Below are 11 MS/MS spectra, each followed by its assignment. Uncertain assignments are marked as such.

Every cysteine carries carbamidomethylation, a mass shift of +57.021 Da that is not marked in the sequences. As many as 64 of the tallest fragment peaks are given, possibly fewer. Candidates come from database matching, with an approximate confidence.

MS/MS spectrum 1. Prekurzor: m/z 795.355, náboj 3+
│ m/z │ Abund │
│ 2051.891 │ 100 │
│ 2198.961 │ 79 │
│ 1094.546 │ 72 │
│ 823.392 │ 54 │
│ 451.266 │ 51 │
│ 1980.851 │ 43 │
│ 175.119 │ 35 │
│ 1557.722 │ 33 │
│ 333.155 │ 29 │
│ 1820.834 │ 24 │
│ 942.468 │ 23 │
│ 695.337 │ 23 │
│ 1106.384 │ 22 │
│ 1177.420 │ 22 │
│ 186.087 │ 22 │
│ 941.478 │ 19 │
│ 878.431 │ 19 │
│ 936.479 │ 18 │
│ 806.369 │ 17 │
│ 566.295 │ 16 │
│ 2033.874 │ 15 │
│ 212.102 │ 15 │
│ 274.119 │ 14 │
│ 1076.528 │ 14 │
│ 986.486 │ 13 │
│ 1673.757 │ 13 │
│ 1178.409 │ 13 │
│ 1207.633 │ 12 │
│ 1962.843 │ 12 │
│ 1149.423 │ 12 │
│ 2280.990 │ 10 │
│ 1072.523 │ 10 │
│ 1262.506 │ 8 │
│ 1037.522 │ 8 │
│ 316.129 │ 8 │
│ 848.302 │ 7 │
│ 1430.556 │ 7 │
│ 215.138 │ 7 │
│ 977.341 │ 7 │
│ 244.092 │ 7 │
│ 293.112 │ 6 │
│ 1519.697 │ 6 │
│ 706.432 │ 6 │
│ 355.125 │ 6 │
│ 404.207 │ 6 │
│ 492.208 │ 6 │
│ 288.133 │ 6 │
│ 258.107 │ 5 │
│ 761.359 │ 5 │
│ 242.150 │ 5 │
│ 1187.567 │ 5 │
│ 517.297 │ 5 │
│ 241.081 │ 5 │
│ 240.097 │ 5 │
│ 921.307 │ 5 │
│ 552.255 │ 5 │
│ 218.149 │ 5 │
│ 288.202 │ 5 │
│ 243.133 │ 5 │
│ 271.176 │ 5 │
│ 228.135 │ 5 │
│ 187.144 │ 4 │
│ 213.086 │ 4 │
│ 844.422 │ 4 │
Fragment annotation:
- y(1), 175.119
- y(2), 288.202
- y(3), 451.266
- y(4), 566.295
- y(5), 695.337
- y(6), 823.392
- y(7), 936.479
- y(8), 1037.522
- y(9), 1094.546
- y(10), 1207.633
- y(14), 1673.757
- y(15), 1820.834
- y(16), 1980.851
- y(17), 2051.891
- y(18), 2198.961
- b(2), 186.087
- b(3), 333.155
- b(7), 848.302
- b(8), 977.341
- b(9), 1106.384
- b(10), 1177.420
- y(2)-NH3, 271.176
- y(6)-NH3, 806.369
- y(9)-H2O, 1076.528
- y(16)-H2O, 1962.843
- y(17)-H2O, 2033.874
- b(3)-NH3, 316.129
- b(13)-H2O, 1430.556
- a(10), 1149.423
- int(TI-CO), 187.144
- int(TI), 215.138
- int(QE-H2O), 240.097
- int(IQ), 242.150
- int(QE), 258.107
Match: NAFACFDEEAIGTIQEDYLR plus a sodium ion in place of a proton (+21.982 Da), site not determined
ID confidence: strong, 90%
Also possible: none

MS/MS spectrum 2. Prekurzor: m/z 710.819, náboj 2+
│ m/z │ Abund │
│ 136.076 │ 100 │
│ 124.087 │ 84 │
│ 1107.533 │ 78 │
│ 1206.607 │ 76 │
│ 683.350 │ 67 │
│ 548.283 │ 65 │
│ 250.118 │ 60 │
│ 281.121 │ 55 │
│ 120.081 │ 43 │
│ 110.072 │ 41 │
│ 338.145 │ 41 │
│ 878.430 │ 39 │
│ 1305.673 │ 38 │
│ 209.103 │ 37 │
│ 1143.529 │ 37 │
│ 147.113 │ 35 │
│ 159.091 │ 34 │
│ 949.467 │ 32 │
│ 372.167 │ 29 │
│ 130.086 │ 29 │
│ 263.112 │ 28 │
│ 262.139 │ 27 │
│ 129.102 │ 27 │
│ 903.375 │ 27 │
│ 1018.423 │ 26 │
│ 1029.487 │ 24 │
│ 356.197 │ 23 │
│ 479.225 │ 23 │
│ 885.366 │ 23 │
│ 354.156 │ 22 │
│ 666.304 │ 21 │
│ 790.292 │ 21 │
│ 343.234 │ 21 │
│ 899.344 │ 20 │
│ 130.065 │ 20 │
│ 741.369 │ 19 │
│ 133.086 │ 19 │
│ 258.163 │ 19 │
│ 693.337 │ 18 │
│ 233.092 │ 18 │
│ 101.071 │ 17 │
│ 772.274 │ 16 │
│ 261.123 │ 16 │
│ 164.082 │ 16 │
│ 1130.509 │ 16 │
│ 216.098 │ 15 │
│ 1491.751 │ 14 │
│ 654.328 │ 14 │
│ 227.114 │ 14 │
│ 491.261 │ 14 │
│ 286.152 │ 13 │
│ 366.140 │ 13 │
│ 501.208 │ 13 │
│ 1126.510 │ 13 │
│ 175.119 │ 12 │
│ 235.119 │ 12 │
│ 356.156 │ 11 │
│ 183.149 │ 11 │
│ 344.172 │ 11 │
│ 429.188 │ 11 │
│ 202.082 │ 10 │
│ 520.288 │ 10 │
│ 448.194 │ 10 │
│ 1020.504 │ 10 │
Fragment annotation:
- y(1), 147.113
- y(2), 262.139
- y(8), 1029.487
- y(9), 1143.529
- b(7), 899.344
- y(1)-H2O, 129.102
- y(1)-NH3, 130.086
- y(9)-NH3, 1126.510
- a(2), 250.118
- immonium Q, 101.071
- immonium F, 120.081
- immonium Y, 136.076
Match: NYNDELQFLDK plus a sodium ion in place of a proton (+21.982 Da), site not determined
ID confidence: moderate, 70%
Also possible: another sequence or form, very weak, 30%

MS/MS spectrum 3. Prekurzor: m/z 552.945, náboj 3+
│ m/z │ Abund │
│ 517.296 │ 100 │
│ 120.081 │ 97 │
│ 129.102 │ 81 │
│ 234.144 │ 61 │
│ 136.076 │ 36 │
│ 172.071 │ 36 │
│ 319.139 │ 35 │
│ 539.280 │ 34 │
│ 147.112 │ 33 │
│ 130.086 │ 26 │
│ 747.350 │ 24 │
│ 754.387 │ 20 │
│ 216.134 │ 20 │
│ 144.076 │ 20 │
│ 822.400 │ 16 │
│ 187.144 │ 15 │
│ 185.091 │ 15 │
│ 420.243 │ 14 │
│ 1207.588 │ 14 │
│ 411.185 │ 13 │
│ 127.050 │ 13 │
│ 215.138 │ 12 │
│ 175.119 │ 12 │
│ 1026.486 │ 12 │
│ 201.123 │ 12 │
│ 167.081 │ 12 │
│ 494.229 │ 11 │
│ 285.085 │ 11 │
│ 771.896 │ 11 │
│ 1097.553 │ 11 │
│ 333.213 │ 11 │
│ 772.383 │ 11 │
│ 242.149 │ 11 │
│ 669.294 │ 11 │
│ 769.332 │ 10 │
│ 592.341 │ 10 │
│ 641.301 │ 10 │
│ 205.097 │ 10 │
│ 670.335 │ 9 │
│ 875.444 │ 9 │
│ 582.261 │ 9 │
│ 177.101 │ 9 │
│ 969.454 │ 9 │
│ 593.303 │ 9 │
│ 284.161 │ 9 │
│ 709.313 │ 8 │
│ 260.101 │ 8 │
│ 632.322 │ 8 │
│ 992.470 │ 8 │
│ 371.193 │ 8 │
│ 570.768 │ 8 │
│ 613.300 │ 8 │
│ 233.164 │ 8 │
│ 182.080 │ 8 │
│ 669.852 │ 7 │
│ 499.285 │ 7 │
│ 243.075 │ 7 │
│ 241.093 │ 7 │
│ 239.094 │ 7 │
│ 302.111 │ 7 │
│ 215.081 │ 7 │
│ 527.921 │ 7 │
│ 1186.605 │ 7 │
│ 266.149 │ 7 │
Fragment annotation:
- y(1), 147.112
- y(2), 234.144
- y(3), 333.213
- y(4), 420.243
- y(5), 517.296
- y(6), 632.322
- y(7), 769.332
- y(10), 1097.553
- y(11)++, 613.300
- y(12)++, 669.852
- y(14)++, 771.896
- b(2), 172.071
- b(3), 319.139
- b(10)++, 570.768
- y(1)-H2O, 129.102
- y(1)-NH3, 130.086
- y(2)-H2O, 216.134
- y(5)-H2O, 499.285
- y(11)-H2O, 1207.588
- b(3)-NH3, 302.111
- b(14)-NH3++, 747.350
- a(2), 144.076
- int(PS-H2O), 167.081
- int(GF-CO), 177.101
- int(PS), 185.091
- int(SL), 201.123
- int(GF), 205.097
- int(IQ), 242.149
- int(PSV-H2O), 266.149
- int(PSV), 284.161
- int(PSVS), 371.193
- immonium F, 120.081
Match: NGFIQSLKDDPSVSK, carrying a sodium ion in place of a proton (+21.982 Da) at an undetermined site
ID confidence: strong, 90%
Also possible: none

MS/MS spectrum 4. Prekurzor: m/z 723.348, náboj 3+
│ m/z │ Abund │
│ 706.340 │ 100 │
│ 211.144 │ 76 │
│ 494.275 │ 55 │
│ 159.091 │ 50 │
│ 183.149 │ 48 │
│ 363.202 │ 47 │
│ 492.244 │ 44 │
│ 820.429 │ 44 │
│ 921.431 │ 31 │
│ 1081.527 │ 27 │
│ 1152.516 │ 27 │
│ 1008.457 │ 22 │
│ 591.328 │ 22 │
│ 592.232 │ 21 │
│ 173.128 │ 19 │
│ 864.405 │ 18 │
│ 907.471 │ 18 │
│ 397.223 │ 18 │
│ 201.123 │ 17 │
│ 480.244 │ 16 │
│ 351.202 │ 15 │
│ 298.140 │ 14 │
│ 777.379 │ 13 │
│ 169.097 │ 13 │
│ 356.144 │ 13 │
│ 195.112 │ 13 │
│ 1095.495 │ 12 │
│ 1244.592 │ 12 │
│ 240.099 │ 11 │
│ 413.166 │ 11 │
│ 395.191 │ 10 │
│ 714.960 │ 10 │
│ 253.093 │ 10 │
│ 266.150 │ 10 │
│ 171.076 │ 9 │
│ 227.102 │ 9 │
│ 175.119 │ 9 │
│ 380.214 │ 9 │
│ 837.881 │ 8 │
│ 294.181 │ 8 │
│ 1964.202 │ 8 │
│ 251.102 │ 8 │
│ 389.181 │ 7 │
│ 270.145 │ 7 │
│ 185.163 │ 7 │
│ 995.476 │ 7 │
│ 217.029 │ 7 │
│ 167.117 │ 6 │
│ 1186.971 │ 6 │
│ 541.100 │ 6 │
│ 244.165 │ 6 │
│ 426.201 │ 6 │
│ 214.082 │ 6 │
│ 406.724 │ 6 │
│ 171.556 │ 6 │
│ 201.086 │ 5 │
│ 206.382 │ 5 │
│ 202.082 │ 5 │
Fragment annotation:
- y(2), 294.181
- y(3), 351.202
- y(4), 480.244
- y(6), 706.340
- y(7), 777.379
- y(8), 864.405
- y(9), 921.431
- y(10), 1008.457
- y(11), 1095.495
- y(12), 1152.516
- y(17)++, 837.881
- b(2), 211.144
- b(3), 397.223
- b(4), 494.275
- b(5), 591.328
- a(2), 183.149
- int(PP-CO), 167.117
- int(PA), 169.097
- int(PP), 195.112
- int(AE), 201.086
- int(PE), 227.102
- int(PPA), 266.150
- int(PAE), 298.140
- int(PEE), 356.144
- int(PPPA), 363.202
- int(PPAE), 395.191
- int(PEEG), 413.166
- int(PAEQ), 426.201
- int(PPPAE), 492.244
- immonium W, 159.091
Match: [+26.0157]-IAWPPPAEQGSSGSAPEEGFK
ID confidence: strong, 90%
Also possible: none

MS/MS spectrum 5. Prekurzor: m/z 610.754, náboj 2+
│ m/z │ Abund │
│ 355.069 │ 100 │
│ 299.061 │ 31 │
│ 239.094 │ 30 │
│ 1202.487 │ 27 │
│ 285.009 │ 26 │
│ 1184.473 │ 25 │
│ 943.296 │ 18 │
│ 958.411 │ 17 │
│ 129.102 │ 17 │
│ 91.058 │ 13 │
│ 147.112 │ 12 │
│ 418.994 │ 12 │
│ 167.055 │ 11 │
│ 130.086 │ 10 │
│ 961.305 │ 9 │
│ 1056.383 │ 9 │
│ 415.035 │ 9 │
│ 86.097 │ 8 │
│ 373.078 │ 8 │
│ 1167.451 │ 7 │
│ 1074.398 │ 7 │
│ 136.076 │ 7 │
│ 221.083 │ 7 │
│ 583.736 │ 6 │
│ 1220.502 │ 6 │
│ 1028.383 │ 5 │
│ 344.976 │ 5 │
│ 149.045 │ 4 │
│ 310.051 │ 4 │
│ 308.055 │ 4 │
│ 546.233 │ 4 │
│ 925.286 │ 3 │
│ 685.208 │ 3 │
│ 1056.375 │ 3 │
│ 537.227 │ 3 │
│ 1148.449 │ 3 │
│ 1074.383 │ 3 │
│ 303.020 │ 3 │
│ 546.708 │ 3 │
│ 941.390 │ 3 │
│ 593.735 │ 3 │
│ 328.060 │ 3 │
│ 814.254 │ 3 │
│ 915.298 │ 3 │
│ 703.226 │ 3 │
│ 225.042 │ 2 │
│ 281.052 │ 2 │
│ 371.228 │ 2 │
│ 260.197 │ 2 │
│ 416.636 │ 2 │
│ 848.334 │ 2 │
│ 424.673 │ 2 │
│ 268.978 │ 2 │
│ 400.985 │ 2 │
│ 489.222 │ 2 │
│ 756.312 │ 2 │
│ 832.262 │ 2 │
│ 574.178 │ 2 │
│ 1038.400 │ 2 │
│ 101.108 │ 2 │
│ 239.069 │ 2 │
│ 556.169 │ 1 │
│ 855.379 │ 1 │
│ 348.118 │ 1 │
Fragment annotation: no ion series assigned
Match: no reliable match

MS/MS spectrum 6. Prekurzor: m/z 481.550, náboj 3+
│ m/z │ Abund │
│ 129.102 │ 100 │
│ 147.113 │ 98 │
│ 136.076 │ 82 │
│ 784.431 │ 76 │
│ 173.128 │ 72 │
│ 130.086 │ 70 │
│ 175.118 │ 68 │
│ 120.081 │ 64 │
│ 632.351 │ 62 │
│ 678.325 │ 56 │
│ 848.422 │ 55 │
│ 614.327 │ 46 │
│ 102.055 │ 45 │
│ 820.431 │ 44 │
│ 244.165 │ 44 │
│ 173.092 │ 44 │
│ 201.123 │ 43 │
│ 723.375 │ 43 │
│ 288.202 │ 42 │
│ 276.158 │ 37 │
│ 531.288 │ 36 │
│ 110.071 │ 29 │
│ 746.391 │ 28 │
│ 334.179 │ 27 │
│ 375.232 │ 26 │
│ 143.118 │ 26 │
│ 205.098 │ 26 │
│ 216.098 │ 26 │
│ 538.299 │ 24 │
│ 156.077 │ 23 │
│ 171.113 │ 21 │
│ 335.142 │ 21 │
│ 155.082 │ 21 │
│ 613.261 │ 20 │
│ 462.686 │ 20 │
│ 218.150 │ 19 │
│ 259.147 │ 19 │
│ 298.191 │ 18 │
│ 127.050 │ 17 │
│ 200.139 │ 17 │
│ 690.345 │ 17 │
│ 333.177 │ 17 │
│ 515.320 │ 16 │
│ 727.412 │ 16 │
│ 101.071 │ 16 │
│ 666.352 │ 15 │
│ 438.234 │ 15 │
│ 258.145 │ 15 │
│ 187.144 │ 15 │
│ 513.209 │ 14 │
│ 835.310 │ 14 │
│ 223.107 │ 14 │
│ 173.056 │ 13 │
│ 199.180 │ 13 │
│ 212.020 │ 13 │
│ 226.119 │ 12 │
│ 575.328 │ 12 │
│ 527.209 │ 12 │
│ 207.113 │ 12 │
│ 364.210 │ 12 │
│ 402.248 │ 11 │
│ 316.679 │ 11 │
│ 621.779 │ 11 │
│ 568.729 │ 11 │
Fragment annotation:
- y(1), 147.113
- y(2), 218.150
- y(12)++, 621.779
- y(1)-H2O, 129.102
- y(1)-NH3, 130.086
- y(2)-H2O, 200.139
- y(2)-NH3, 201.123
- y(12)-NH3++, 613.261
- a(2), 173.092
- immonium E, 102.055
Match: AEDSLLAADETAAK plus a calcium ion in place of two protons (+37.947 Da), site not determined
ID confidence: weak, 40%
Also possible: another sequence or form, weak, 60%

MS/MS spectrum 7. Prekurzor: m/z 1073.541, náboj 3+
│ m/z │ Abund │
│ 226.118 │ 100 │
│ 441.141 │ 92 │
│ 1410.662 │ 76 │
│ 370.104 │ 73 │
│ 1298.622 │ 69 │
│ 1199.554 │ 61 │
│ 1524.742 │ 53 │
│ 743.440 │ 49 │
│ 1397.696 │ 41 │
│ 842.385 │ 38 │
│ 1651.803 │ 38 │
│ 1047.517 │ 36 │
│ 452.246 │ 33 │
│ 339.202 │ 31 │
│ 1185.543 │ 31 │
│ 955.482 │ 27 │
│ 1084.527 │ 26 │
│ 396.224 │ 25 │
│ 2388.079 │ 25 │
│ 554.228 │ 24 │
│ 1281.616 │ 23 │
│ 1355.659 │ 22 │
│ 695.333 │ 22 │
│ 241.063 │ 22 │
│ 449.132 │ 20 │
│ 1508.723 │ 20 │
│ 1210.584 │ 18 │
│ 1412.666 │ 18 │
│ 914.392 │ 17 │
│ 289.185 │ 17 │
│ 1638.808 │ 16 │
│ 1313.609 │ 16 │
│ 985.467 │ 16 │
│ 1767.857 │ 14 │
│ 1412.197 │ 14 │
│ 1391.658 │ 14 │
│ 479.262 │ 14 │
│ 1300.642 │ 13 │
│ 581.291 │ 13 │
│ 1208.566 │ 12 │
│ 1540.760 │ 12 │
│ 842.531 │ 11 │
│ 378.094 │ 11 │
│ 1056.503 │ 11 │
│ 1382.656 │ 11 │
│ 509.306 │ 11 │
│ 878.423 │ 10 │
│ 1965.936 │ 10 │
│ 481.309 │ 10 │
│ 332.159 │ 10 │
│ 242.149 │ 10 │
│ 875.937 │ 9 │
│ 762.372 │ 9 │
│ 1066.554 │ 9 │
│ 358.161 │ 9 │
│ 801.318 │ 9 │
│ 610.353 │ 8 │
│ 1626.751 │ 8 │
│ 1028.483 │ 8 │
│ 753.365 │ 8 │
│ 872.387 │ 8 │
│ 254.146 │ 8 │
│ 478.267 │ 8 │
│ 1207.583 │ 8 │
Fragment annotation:
- y(3), 289.185
- y(4), 452.246
- y(5), 581.291
- y(6), 695.333
- y(8), 955.482
- y(9), 1084.527
- y(10), 1199.554
- y(11), 1298.622
- y(12), 1397.696
- y(14), 1638.808
- y(15), 1767.857
- y(25)++, 1355.659
- y(26)++, 1412.197
- y(28)++, 1524.742
- b(4), 396.224
- b(5), 509.306
- y(11)-NH3, 1281.616
- y(13)-NH3, 1508.723
- y(15)-NH3++, 875.937
- a(5), 481.309
- int(LGA), 242.149
- int(LPQ), 339.202
- int(DEI), 358.161
- int(PQLGTL), 610.353
Match: GLPQLGTLGAGN[+0.9840]HYAEIQVVDEIFNEYAAK
ID confidence: moderate, 75%
Also possible: another sequence or form, very weak, 25%

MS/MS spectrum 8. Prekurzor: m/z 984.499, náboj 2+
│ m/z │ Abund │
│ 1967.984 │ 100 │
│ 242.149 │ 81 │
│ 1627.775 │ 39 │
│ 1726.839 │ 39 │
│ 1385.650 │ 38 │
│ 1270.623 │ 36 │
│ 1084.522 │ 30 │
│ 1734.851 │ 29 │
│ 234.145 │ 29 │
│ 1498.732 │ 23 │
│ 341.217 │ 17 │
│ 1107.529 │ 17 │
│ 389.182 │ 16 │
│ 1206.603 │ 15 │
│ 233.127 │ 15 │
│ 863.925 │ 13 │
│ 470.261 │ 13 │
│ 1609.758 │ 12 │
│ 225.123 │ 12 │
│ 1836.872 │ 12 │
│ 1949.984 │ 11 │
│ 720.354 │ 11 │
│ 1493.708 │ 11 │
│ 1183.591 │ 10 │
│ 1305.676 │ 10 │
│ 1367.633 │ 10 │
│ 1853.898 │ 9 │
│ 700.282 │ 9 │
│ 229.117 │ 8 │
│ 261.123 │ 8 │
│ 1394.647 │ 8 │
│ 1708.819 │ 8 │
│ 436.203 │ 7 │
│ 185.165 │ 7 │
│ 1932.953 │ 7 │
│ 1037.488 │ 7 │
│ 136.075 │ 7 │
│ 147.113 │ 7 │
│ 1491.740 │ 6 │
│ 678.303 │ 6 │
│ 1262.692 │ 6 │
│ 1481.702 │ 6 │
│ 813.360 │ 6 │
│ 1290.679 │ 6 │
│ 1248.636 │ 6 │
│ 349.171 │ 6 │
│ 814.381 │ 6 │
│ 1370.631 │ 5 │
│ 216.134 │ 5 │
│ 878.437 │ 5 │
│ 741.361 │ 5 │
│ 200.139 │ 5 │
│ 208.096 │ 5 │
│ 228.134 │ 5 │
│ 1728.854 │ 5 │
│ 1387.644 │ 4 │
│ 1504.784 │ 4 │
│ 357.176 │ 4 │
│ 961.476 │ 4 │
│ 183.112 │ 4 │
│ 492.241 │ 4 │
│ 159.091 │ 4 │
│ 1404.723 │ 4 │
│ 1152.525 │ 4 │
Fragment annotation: no ion series assigned
Match: unidentified

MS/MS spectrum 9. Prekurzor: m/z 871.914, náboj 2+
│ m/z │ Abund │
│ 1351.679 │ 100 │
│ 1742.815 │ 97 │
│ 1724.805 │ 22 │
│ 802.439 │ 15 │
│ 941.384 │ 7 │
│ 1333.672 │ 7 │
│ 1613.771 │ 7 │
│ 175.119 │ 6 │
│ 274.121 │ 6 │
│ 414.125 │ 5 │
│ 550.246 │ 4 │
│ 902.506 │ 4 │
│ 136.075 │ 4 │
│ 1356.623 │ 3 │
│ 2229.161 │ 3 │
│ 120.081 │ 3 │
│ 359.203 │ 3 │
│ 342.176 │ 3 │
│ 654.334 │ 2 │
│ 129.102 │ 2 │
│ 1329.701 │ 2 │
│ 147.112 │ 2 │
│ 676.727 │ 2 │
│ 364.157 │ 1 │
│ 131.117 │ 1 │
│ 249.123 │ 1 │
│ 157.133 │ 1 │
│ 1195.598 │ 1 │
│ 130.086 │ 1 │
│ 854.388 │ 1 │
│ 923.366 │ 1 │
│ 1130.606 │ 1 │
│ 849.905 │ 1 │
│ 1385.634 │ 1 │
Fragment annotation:
- y(1), 175.119
- y(3), 359.203
- y(8), 802.439
- y(13), 1329.701
- y(15), 1613.771
- b(3), 414.125
- b(8), 941.384
- y(3)-NH3, 342.176
- b(8)-H2O, 923.366
- a(2), 249.123
- precursor, 1742.815
- immonium F, 120.081
Match: EFDPTITDGSLSVPSR with a sodium ion in place of a proton (+21.982 Da); the site is not settled
ID confidence: weak, 40%
Also possible: another sequence or form, weak, 60%

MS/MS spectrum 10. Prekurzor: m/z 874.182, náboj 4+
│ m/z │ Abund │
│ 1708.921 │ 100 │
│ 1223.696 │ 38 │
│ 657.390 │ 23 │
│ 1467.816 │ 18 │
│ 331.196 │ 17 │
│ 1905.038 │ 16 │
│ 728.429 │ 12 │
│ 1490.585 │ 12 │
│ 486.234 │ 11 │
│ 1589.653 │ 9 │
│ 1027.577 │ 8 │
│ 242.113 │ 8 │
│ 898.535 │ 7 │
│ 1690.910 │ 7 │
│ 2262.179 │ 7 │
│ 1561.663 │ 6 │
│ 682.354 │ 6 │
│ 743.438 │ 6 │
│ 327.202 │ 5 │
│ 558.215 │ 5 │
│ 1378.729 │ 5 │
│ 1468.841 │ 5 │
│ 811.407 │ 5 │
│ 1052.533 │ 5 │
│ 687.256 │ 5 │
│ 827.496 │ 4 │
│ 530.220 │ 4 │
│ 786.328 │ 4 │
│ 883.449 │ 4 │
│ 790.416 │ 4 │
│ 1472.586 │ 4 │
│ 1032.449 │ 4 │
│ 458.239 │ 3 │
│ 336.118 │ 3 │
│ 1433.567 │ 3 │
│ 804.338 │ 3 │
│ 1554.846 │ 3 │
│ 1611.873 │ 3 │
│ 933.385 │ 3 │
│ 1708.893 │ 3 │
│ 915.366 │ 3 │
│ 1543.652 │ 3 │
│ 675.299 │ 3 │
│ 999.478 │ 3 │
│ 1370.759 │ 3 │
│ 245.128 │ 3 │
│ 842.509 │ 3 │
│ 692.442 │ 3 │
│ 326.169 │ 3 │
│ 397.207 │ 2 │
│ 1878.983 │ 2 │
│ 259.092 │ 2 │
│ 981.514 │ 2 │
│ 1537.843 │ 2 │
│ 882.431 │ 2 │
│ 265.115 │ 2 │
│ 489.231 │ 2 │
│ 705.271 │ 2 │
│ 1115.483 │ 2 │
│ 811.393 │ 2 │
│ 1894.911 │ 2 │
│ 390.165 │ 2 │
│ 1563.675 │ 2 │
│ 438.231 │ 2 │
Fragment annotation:
- y(3), 331.196
- y(6), 657.390
- y(7), 728.429
- y(8), 827.496
- y(9), 898.535
- y(10), 1027.577
- y(12), 1223.696
- y(13), 1370.759
- y(14), 1467.816
- y(15), 1554.846
- y(16), 1611.873
- y(17), 1708.921
- y(19), 1905.038
- b(2), 259.092
- b(6), 705.271
- b(7), 804.338
- b(8), 933.385
- b(9), 1032.449
- b(12), 1433.567
- b(13), 1490.585
- b(14), 1589.653
- y(17)-H2O, 1690.910
- b(5)-H2O, 558.215
- b(6)-H2O, 687.256
- b(7)-H2O, 786.328
- b(8)-H2O, 915.366
- b(10)-H2O, 1115.483
- b(13)-H2O, 1472.586
- a(14), 1561.663
- int(PGS), 242.113
- int(PF), 245.128
- int(PVE), 326.169
- int(PTK), 327.202
- int(PYE), 390.165
- int(PVEA), 397.207
- int(PVPGS), 438.231
- int(PGSPF), 486.234
- int(PYEV), 489.231
Match: EEGPYEVEVTYDGVPVPGSPFPVEAVAPTKPSK plus a sodium ion in place of a proton (+21.982 Da), site not determined
ID confidence: strong, 90%
Also possible: none

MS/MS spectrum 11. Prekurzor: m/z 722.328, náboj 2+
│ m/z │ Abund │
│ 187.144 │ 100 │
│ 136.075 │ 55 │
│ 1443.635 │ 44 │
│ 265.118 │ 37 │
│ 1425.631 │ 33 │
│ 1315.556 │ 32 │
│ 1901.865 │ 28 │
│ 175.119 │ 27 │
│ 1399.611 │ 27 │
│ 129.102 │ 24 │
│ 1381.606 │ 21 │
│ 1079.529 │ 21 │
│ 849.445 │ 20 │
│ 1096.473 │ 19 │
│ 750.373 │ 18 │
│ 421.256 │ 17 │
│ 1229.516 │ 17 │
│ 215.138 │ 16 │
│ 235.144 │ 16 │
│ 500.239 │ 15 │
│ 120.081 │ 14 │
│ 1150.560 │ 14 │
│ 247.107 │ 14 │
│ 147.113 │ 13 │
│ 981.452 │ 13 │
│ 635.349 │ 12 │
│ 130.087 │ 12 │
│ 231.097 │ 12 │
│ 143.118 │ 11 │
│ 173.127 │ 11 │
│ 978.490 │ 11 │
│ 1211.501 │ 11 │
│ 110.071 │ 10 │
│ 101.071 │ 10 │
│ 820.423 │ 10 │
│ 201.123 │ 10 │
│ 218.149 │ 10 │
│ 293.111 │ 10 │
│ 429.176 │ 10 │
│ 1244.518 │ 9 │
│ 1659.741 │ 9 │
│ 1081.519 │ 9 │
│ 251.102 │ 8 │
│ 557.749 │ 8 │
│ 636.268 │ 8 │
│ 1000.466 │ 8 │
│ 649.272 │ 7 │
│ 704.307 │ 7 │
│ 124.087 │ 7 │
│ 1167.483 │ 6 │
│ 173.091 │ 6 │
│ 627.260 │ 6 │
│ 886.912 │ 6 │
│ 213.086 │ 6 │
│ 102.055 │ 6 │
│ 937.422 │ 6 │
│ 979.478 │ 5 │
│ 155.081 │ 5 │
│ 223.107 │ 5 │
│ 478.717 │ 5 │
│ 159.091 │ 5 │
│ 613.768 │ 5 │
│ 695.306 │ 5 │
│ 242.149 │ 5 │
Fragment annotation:
- y(1), 147.113
- y(2), 218.149
- y(9)++, 500.239
- y(10)++, 557.749
- y(11), 1229.516
- b(2), 215.138
- y(1)-H2O, 129.102
- y(1)-NH3, 130.087
- y(2)-NH3, 201.123
- y(9)-H2O, 981.452
- y(10)-H2O, 1096.473
- y(11)-H2O, 1211.501
- a(2), 187.144
- immonium E, 102.055
Match: TIDDLEETLASAK + a calcium ion in place of two protons (+37.947 Da) (site open)
ID confidence: weak, 40%
Also possible: another sequence or form, weak, 60%

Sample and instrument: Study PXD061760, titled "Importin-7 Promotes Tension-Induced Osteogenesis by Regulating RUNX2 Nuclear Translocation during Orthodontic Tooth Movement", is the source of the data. The sample was prepared from Rattus norvegicus. BMSCs after 24 h cyclic tensile strain lysed in IP buffer; immunoprecipitation with anti-IPO7 or IgG on Protein A/G magnetic beads; LC-MS/MS on Q Exactive with HCD fragmentation. The peptides result from digestion with trypsin. Spectra from Q Exactive. Multiply charged fragments may be listed at their singly charged m/z, since the data were charge-deconvoluted.